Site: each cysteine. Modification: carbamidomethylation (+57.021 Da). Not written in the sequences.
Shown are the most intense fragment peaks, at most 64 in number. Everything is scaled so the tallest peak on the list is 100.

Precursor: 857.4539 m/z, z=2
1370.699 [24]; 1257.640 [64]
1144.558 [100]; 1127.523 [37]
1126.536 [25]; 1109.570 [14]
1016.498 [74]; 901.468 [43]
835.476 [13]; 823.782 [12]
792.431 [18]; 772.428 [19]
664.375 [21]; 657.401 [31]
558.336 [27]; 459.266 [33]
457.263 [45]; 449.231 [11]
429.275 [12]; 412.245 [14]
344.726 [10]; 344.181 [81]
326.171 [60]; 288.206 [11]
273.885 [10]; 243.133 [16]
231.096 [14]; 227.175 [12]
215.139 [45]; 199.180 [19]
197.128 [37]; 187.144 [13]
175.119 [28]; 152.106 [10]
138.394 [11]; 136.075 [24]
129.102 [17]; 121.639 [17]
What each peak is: 175.119 y1 | 459.266 y4 | 558.336 y5 | 657.401 y6 | 772.428 y7 | 901.468 y8 | 1016.498 y9 | 1144.558 y10 | 1257.640 y11 | 215.139 b2 | 344.181 b3 | 457.263 b4 | 1126.536 y10-H2O | 1127.523 y10-NH3 | 197.128 b2-H2O | 326.171 b3-H2O | 187.144 a2 | 199.180 LL-CO internal | 227.175 LL internal | 231.096 TE internal | 243.133 EL internal
Peptide: ITELLQDEDVVGNLR, probability 0.99
Formula: C73H124N20O27
Calculated monoisotopic mass: 1712.8945 Da
Precursor error: -0.7 ppm
Intensity explained: 77%
Backbone bonds with an ion: 11 of 14
From protein: Eukaryotic translation initiation factor 3 subunit E (INT6, A0A1L9UX28)
Organism: Aspergillus brasiliensis
Residues the ladder does not order: I1-T2, G12-L14

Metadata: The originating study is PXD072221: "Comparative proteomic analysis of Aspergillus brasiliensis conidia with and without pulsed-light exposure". Sample source (organism): Aspergillus brasiliensis CBS 101740. The sample: strain: CBS 101740; material: conidia; treatment: untreated control; dose: 0 J/cm2. The protease here was trypsin. Measured on Q Exactive HF.